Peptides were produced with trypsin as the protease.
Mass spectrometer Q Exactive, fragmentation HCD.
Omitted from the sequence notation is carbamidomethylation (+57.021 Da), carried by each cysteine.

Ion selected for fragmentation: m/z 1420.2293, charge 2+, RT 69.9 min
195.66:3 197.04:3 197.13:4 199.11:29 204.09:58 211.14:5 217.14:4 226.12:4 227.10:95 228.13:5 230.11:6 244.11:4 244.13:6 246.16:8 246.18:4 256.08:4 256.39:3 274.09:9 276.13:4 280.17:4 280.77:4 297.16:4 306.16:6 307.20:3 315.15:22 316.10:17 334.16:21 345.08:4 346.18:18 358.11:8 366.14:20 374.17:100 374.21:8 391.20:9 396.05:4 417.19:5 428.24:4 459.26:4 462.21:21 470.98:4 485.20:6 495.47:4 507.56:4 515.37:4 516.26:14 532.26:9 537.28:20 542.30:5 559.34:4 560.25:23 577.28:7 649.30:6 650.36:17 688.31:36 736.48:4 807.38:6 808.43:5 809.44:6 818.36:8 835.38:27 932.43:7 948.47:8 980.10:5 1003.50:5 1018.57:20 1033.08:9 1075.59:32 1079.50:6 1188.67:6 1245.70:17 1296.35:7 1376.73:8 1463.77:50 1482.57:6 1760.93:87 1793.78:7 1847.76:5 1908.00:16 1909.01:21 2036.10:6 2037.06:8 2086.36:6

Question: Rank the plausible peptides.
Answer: LMPEFWQFPTVSMGLGPISAIYQAR
Est. probability: 98%

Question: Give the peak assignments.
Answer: 217.14 a2, 228.13 internal GLG, 246.16 y2, 346.18 internal FPT, 374.17 internal PEF, 374.21 y3, 462.21 internal FWQ, 537.28 y4, 560.25 internal PEFW, 650.36 y5, 688.31 internal PEFWQ, 808.43 y7, 835.38 internal PEFWQF, 932.43 b7, 1018.57 y9, 1075.59 y10, 1079.50 b8, 1188.67 y11, 1245.70 y12, 1376.73 y13, 1463.77 y14, 1760.93 y17, 1908.00 y18, 1909.01 y18 isotope